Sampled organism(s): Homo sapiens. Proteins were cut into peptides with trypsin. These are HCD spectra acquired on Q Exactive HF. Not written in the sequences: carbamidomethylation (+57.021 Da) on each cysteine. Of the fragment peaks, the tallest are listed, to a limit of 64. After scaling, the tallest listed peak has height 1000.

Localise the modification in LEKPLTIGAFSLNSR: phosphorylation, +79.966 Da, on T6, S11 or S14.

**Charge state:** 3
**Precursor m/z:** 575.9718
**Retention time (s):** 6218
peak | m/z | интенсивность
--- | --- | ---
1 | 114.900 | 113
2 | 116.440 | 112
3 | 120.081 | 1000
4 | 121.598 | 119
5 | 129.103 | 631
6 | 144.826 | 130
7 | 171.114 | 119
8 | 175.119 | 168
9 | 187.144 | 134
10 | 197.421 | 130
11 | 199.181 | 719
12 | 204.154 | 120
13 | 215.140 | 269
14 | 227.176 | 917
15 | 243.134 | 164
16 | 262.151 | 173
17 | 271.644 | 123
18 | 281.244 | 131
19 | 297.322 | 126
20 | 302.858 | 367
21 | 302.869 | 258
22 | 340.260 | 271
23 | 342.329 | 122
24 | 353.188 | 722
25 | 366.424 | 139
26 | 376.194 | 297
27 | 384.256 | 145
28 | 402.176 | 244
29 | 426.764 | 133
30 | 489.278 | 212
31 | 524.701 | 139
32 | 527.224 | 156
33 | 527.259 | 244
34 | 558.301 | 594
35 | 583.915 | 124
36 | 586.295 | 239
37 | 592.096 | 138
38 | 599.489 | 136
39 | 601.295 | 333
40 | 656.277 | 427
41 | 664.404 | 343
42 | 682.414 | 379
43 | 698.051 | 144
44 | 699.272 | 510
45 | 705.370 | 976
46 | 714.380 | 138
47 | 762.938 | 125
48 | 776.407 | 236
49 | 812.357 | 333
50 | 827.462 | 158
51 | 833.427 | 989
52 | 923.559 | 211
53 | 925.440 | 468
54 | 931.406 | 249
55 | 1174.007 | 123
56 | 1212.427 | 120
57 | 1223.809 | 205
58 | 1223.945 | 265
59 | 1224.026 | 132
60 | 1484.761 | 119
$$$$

The site is S11: LEKPLTIGAFS[+79.9663]LNSR. Evidence: y2 at 262.151, y3 at 376.194 and y4 at 489.278. Fits S11. Does not fit S14. Agreement with y5 at 656.277, b6 at 682.414 and y8 at 931.406 is found for S11 but not for T6.

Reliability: confident
Fragment matches: 120.081 is F immonium; 833.427 is y8-H3PO4; 705.370 is y6-H3PO4; 353.188 is y6-H3PO4++; 558.301 is y5-H3PO4; 656.277 is y5; 682.414 is b6; 664.404 is b6-H2O; 376.194 is y3; 215.140 is a2; 931.406 is y8; 402.176 is y6++; 489.278 is y4; 923.559 is b9; 262.151 is y2; 175.119 is y1; 243.134 is b2; 426.764 is b8++; 171.114 is internal-IG